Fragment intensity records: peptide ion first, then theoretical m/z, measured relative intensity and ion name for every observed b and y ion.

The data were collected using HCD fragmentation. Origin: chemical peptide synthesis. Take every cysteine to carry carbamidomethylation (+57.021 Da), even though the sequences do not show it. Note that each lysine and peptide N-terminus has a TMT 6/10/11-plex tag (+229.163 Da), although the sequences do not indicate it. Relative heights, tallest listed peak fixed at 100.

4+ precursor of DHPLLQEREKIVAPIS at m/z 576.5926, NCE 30
MZ=911.554 i=1 ann=y14++
MZ=863.027 i=2 ann=y13++
MZ=806.485 i=8 ann=y12++
MZ=749.943 i=3 ann=y11++
MZ=733.440 i=10 ann=b15+++
MZ=695.746 i=7 ann=b14+++
MZ=685.914 i=1 ann=y10++
MZ=663.395 i=100 ann=b13+++
MZ=653.724 i=1 ann=y15+++
MZ=639.716 i=19 ann=b12+++
MZ=606.693 i=5 ann=b11+++
MZ=568.998 i=1 ann=b10+++
MZ=482.256 i=21 ann=b2+
MZ=346.700 i=3 ann=b4++
MZ=345.197 i=6 ann=b1+
MZ=316.187 i=4 ann=y3+
MZ=290.158 i=2 ann=b3++
MZ=241.632 i=3 ann=b2++
MZ=110.071 i=1 ann=imm(H)
MZ=106.050 i=6 ann=y1+

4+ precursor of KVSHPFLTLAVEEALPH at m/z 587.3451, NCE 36
MZ=910.587 i=9 ann=b4+
MZ=891.040 i=4 ann=b12++
MZ=865.441 i=6 ann=y8+
MZ=826.519 i=3 ann=b11++
MZ=794.404 i=6 ann=y7+
MZ=776.984 i=15 ann=b10++
MZ=741.466 i=8 ann=b9++
MZ=695.336 i=10 ann=y6+
MZ=684.924 i=14 ann=b8++
MZ=634.400 i=18 ann=b7++
MZ=587.428 i=15 ann=b1+
MZ=587.317 i=100 ann=y16+++
MZ=577.858 i=31 ann=b6++
MZ=566.293 i=6 ann=y5+
MZ=518.325 i=10 ann=b10+++
MZ=504.324 i=8 ann=b5++
MZ=494.646 i=5 ann=b9+++
MZ=456.952 i=19 ann=b8+++
MZ=455.797 i=87 ann=b4++
MZ=437.251 i=5 ann=y4+
MZ=423.269 i=16 ann=b7+++
MZ=387.268 i=8 ann=b3++
MZ=385.574 i=23 ann=b6+++
MZ=366.214 i=2 ann=y3+
MZ=336.552 i=3 ann=b5+++
MZ=304.201 i=2 ann=b4+++
MZ=253.130 i=84 ann=y2+
MZ=156.077 i=30 ann=y1+

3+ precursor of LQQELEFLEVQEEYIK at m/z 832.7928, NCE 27
MZ=1458.804 i=12 ann=b10+
MZ=1359.736 i=19 ann=b9+
MZ=1266.678 i=3 ann=y8+
MZ=1230.693 i=16 ann=b8+
MZ=1137.635 i=7 ann=y7+
MZ=1117.609 i=32 ann=b7+
MZ=1038.567 i=27 ann=y6+
MZ=970.541 i=52 ann=b6+
MZ=910.508 i=38 ann=y5+
MZ=841.498 i=14 ann=b5+
MZ=781.466 i=49 ann=y4+
MZ=728.414 i=8 ann=b4+
MZ=652.423 i=59 ann=y3+
MZ=569.321 i=4 ann=y7++
MZ=519.787 i=6 ann=y6++
MZ=489.360 i=63 ann=y2+
MZ=471.313 i=2 ann=b2+
MZ=376.276 i=100 ann=y1+
MZ=343.254 i=2 ann=b1+

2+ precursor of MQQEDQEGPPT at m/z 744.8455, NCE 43
MZ=1175.520 i=3 ann=b8+
MZ=1118.499 i=8 ann=b7+
MZ=989.456 i=16 ann=b6+
MZ=861.397 i=58 ann=b5+
MZ=746.370 i=22 ann=b4+
MZ=617.328 i=32 ann=b3+
MZ=489.269 i=50 ann=b2+
MZ=361.211 i=49 ann=b1+
MZ=314.171 i=61 ann=y3+
MZ=217.118 i=100 ann=y2+
MZ=120.066 i=1 ann=y1+

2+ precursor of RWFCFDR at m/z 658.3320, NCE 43
MZ=1141.545 i=7 ann=b6+
MZ=1026.518 i=2 ann=b5+
MZ=930.393 i=8 ann=y6+
MZ=879.450 i=1 ann=b4+
MZ=744.313 i=6 ann=y5+
MZ=719.419 i=3 ann=b3+
MZ=597.245 i=4 ann=y4+
MZ=572.351 i=2 ann=b2+
MZ=571.276 i=9 ann=b6++
MZ=440.228 i=4 ann=b4++
MZ=437.214 i=4 ann=y3+
MZ=386.271 i=14 ann=b1+
MZ=290.146 i=5 ann=y2+
MZ=175.119 i=100 ann=y1+

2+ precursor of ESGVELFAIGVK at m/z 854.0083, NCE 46
MZ=1062.567 i=8 ann=b8+
MZ=991.530 i=18 ann=b7+
MZ=976.639 i=1 ann=y7+
MZ=863.555 i=3 ann=y6+
MZ=844.461 i=40 ann=b6+
MZ=731.377 i=100 ann=b5+
MZ=716.487 i=7 ann=y5+
MZ=645.450 i=12 ann=y4+
MZ=602.335 i=49 ann=b4+
MZ=532.366 i=34 ann=y3+
MZ=503.266 i=65 ann=b3+
MZ=475.344 i=11 ann=y2+
MZ=446.245 i=29 ann=b2+
MZ=376.276 i=49 ann=y1+
MZ=359.213 i=51 ann=b1+

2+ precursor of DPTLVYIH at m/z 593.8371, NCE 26
MZ=1031.597 i=100 ann=b7+
MZ=918.513 i=98 ann=b6+
MZ=842.477 i=5 ann=y7+
MZ=755.450 i=68 ann=b5+
MZ=656.382 i=22 ann=b4+
MZ=531.293 i=2 ann=y4+
MZ=432.224 i=11 ann=y3+
MZ=345.197 i=9 ann=b1+
MZ=269.161 i=20 ann=y2+
MZ=156.077 i=81 ann=y1+

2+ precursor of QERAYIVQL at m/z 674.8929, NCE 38
MZ=1217.684 i=3 ann=b8+
MZ=1089.625 i=23 ann=b7+
MZ=991.557 i=27 ann=y8+
MZ=990.557 i=35 ann=b6+
MZ=877.473 i=44 ann=b5+
MZ=862.515 i=10 ann=y7+
MZ=714.410 i=4 ann=b4+
MZ=643.372 i=7 ann=b3+
MZ=609.346 i=69 ann=b8++
MZ=545.316 i=82 ann=b7++
MZ=496.282 i=58 ann=y8++
MZ=495.782 i=100 ann=b6++
MZ=487.271 i=20 ann=b2+
MZ=439.240 i=73 ann=b5++
MZ=359.229 i=6 ann=y3+
MZ=358.229 i=15 ann=b1+
MZ=357.708 i=14 ann=b4++
MZ=260.160 i=21 ann=y2+
MZ=132.102 i=15 ann=y1+

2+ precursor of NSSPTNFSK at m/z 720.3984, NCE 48
MZ=1009.552 i=3 ann=y7+
MZ=977.489 i=2 ann=b7+
MZ=922.520 i=10 ann=y6+
MZ=830.421 i=12 ann=b6+
MZ=825.467 i=4 ann=y5+
MZ=724.419 i=10 ann=y4+
MZ=716.378 i=6 ann=b5+
MZ=610.376 i=15 ann=y3+
MZ=518.277 i=48 ann=b3+
MZ=463.308 i=36 ann=y2+
MZ=431.245 i=72 ann=b2+
MZ=413.237 i=9 ann=y5++
MZ=376.276 i=47 ann=y1+
MZ=344.213 i=100 ann=b1+

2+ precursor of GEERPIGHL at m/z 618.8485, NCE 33
MZ=968.536 i=3 ann=b7+
MZ=950.505 i=3 ann=y8+
MZ=821.463 i=14 ann=y7+
MZ=701.378 i=13 ann=b4+
MZ=692.420 i=8 ann=y6+
MZ=553.301 i=100 ann=b8++
MZ=545.277 i=18 ann=b3+
MZ=536.319 i=19 ann=y5+
MZ=484.772 i=12 ann=b7++
MZ=456.261 i=5 ann=b6++
MZ=416.234 i=20 ann=b2+
MZ=351.193 i=2 ann=b4++
MZ=326.182 i=11 ann=y3+
MZ=287.192 i=3 ann=b1+
MZ=269.161 i=11 ann=y2+

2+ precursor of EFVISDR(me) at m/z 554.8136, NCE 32
MZ=920.493 i=33 ann=b6+
MZ=805.466 i=5 ann=b5+
MZ=750.414 i=12 ann=y6+
MZ=718.434 i=14 ann=b4+
MZ=605.350 i=25 ann=b3+
MZ=603.346 i=6 ann=y5+
MZ=506.281 i=13 ann=b2+
MZ=504.278 i=6 ann=y4+
MZ=391.194 i=4 ann=y3+
MZ=359.213 i=22 ann=b1+
MZ=304.162 i=2 ann=y2+
MZ=189.135 i=100 ann=y1+

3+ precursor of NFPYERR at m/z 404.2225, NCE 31
MZ=880.440 i=13 ann=b5+
MZ=751.398 i=7 ann=b4+
MZ=720.379 i=8 ann=y5+
MZ=623.326 i=7 ann=y4+
MZ=518.774 i=13 ann=b6++
MZ=491.282 i=100 ann=b2+
MZ=460.263 i=7 ann=y3+
MZ=434.227 i=12 ann=y6++
MZ=360.693 i=17 ann=y5++
MZ=344.213 i=69 ann=b1+
MZ=331.220 i=8 ann=y2+
MZ=312.167 i=1 ann=y4++
MZ=230.635 i=4 ann=y3++
MZ=175.119 i=46 ann=y1+
MZ=166.114 i=61 ann=y2++

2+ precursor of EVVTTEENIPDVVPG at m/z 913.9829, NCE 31
MZ=1654.874 i=5 ann=b13+
MZ=1555.805 i=5 ann=b12+
MZ=1456.737 i=6 ann=b11+
MZ=1244.657 i=100 ann=b9+
MZ=1131.573 i=85 ann=b8+
MZ=1017.530 i=25 ann=b7+
MZ=888.488 i=26 ann=b6+
MZ=759.445 i=16 ann=b5+
MZ=658.397 i=17 ann=b4+
MZ=583.309 i=4 ann=y6+
MZ=557.350 i=21 ann=b3+
MZ=458.281 i=9 ann=b2+
MZ=359.213 i=3 ann=b1+
MZ=272.160 i=10 ann=y3+
MZ=173.092 i=84 ann=y2+